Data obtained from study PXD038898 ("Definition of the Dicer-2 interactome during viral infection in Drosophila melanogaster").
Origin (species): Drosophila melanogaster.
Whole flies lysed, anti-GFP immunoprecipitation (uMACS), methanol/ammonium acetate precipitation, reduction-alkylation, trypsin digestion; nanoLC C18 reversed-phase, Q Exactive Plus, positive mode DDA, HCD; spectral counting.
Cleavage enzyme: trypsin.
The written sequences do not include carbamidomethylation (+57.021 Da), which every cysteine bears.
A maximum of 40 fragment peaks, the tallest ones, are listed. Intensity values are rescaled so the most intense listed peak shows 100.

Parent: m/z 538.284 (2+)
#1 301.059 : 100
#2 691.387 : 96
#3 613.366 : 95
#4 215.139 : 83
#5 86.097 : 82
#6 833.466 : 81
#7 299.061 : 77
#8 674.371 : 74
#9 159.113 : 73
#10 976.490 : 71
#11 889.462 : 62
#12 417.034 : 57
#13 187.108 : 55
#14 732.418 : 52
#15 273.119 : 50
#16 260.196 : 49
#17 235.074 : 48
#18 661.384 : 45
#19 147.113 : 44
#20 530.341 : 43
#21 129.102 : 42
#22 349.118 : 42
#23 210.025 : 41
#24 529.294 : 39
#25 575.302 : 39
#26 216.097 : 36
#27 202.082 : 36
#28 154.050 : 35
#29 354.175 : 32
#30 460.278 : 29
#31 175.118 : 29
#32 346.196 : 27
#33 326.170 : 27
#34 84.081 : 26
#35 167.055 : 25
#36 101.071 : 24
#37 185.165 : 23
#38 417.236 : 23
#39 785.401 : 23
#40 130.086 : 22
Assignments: 147.113 [y1] | 260.196 [y2] | 460.278 [y4] | 575.302 [y5] | 674.371 [y6] | 889.462 [y8] | 976.490 [y9] | 187.108 [b2] | 129.102 [y1-18] | 130.086 [y1-17] | 785.401 [y7-17] | 159.113 [a2] | 84.081 [imm(K-17)] | 86.097 [imm(L/I)] | 101.071 [imm(Q)]
Best candidate: VSSQVDAEIK, 0.99
Modified residues: none
Molecular formula: C45H78N12O18
Calculated mass: 1074.5557 Da
Share of listed intensity explained: 37%
Bond coverage: 7 of 9
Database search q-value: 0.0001
Protein match: ATP synthase subunit d, mitochondrial (ATPsynD, Q24251)
Position in protein: 86-95
Protein's organism: Drosophila melanogaster
Observed mass: 1074.553 Da